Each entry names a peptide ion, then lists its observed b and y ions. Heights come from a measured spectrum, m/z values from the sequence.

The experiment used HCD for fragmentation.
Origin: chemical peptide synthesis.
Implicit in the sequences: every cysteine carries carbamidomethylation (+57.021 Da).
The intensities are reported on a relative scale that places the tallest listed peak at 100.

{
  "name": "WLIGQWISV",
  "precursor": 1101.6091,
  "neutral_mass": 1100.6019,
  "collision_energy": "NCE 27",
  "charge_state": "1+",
  "m_z": [300.171, 413.255, 598.335, 784.414, 802.446, 897.498, 984.530],
  "abundance": [38, 15, 69, 100, 16, 86, 56],
  "ann": ["b2+", "b3+", "b5+", "b6+", "y7+", "b7+", "b8+"]
}

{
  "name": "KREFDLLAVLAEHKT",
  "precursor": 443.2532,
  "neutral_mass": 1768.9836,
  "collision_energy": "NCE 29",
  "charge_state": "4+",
  "m_z": [120.066, 143.105, 193.113, 248.160, 257.635, 281.161, 285.203, 290.168, 293.153, 327.862, 338.674, 349.695, 385.219, 395.216, 399.229, 414.246, 434.748, 451.758, 487.277, 491.290, 514.262, 536.811, 547.832, 561.314, 585.299, 593.353, 676.341, 698.383, 789.425, 797.452, 868.489, 902.509, 973.547, 1072.615],
  "abundance": [7, 1, 4, 18, 2, 2, 2, 2, 17, 3, 27, 33, 39, 37, 12, 2, 30, 40, 100, 13, 23, 46, 4, 4, 84, 5, 19, 53, 23, 8, 6, 6, 26, 5],
  "ann": ["y1+", "b2++", "y3++", "y2+", "y4++", "b4++", "b2+", "y8+++", "y5++", "y9+++", "b5++", "y6++", "y3+", "b6++", "y7++", "b3+", "y8++", "b7++", "b8++", "y9++", "y4+", "b9++", "y10++", "b4+", "y5+", "b10++", "b5+", "y6+", "b6+", "y7+", "y8+", "b7+", "b8+", "b9+"]
}

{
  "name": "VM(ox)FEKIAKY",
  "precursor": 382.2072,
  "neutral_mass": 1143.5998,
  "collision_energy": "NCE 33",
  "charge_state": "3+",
  "m_z": [182.081, 247.111, 247.652, 310.176, 311.700, 376.221, 381.213, 394.180, 449.755, 482.270, 494.297, 523.273, 622.392, 751.435, 898.503],
  "abundance": [100, 62, 4, 93, 9, 4, 87, 21, 20, 10, 34, 9, 37, 26, 8],
  "ann": ["y1+", "b2+", "y4++", "y2+", "y5++", "y6++", "y3+", "b3+", "y7++", "b8++", "y4+", "y8++", "y5+", "y6+", "y7+"]
}

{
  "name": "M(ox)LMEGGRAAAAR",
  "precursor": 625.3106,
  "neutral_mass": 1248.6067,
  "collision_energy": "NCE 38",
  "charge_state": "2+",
  "m_z": [175.119, 246.156, 261.127, 365.209, 388.230, 392.167, 459.267, 495.251, 551.793, 729.411, 989.495],
  "abundance": [100, 12, 23, 86, 15, 8, 33, 20, 34, 9, 7],
  "ann": ["y1+", "y2+", "b2+", "y8++", "y4+", "b3+", "y5+", "y10++", "y11++", "y8+", "y10+"]
}

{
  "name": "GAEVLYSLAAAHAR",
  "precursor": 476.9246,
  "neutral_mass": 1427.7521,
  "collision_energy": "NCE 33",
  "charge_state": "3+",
  "m_z": [129.066, 175.119, 192.111, 227.630, 246.156, 258.108, 263.148, 298.667, 355.209, 357.177, 383.215, 398.725, 454.252, 470.261, 480.257, 525.289, 536.799, 586.333, 596.326, 633.324, 650.854, 686.373, 709.410, 720.356, 796.442, 959.506, 1072.590],
  "abundance": [71, 13, 3, 4, 11, 69, 10, 21, 22, 15, 23, 35, 40, 3, 37, 72, 13, 4, 100, 1, 1, 1, 34, 1, 75, 31, 5],
  "ann": ["b2+", "y1+", "y3++", "y4++", "y2+", "b3+", "y5++", "y6++", "y7++", "b4+", "y3+", "y8++", "y4+", "b5+", "y9++", "y5+", "y10++", "y11++", "y6+", "b6+", "y12++", "y13++", "y7+", "b7+", "y8+", "y9+", "y10+"]
}

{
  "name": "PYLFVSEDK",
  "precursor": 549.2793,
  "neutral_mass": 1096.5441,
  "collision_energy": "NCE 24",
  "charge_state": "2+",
  "m_z": [147.113, 261.123, 262.140, 374.207, 391.182, 478.214, 500.753, 521.276, 577.283, 620.344, 707.376, 724.351, 836.419, 837.435, 951.446, 1000.499],
  "abundance": [8, 75, 12, 34, 2, 18, 3, 10, 20, 7, 2, 57, 3, 100, 3, 37],
  "ann": ["y1+", "b2+", "y2+", "b3+", "y3+", "y4+", "y8++", "b4+", "y5+", "b5+", "b6+", "y6+", "b7+", "y7+", "b8+", "y8+"]
}